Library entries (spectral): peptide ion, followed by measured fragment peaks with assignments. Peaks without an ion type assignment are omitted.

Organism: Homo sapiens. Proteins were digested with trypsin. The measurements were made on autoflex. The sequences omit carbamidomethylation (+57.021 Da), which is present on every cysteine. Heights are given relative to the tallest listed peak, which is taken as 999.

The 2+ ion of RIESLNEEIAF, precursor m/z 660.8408
399.233(63) [b3];
413.214(47) [b7-NH3 2+];
421.722(112) [b7 2+];
477.726(60) [b8-NH3 2+];
486.243(126) [b8 2+];
599.357(129) [b5];
713.395(429) [b6];
842.438(303) [b7];
943.485(62) [a8];
971.476(999) [b8];
1056.572(57) [a9];
1084.564(292) [b9];
1155.609(134) [b10]
Match probability: 0.99